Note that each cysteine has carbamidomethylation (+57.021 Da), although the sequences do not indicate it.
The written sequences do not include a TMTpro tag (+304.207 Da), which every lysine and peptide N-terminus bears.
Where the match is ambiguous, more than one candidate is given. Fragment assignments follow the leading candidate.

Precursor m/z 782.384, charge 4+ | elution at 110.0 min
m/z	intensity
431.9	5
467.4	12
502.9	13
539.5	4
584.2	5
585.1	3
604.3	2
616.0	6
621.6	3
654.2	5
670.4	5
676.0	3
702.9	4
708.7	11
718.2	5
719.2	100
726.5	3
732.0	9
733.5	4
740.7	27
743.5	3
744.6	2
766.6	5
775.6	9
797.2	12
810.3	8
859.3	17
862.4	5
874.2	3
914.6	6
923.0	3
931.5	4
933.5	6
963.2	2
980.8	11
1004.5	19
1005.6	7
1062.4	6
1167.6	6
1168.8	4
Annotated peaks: y(3) 726.5 | y(8)(2+) 670.4 | y(9)(2+) 719.2 | y(10)(2+) 775.6 | y(11)(2+) 859.3 | y(12)(2+) 923.0 | y(13)(2+) 980.8 | y(14)(3+) 708.7 | y(15)(3+) 732.0 | b(2) 604.3 | b(3) 733.5 | b(4) 862.4 | b(5) 933.5 | b(5)(2+) 467.4 | b(6) 1004.5 | b(6)(2+) 502.9 | b(7) 1167.6 | y(12)-H3PO4(2+) 874.2 | y(13)-H3PO4(2+) 931.5 | b(10)-H3PO4(2+) 740.7 | b(11)-H3PO4(2+) 797.2 | b(6) iso1 1005.6
Top candidate: LWEEAAYDQS(ph)LPDFTHIQM(ox)K, probability 0.98
Formula: C126[13C]14H211N28[15N]4O44PS | Theoretical neutral mass: 3125.5066 Da | Intensity explained: 78% | Backbone bonds with an ion: 12 of 19 | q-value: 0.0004 | Neutral mass: 3125.507 Da | Order taken from the database: L1-W2, D13-I17, Q18-K20

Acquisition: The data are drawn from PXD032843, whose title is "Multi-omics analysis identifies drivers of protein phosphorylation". Sample organism: Mus musculus. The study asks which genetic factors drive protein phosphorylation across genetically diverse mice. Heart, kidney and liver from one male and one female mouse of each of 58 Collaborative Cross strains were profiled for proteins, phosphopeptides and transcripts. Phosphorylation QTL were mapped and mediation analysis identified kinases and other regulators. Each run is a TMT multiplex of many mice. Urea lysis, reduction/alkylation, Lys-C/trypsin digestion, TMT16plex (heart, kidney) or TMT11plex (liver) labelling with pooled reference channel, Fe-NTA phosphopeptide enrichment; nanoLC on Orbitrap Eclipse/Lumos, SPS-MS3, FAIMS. Sample details: strain: Collaborative Cross strains (mixed in multiplex); material: kidney; treatment: fasted 6 hours; extract: Fe-NTA phosphopeptide enrichment; multiplexed samples: male and female mice of 58 Collaborative Cross strains plus pooled reference. Cleavage enzyme: trypsin. Fragmentation | CID. Fragments were measured at unit resolution, so match them within 0.5 m/z.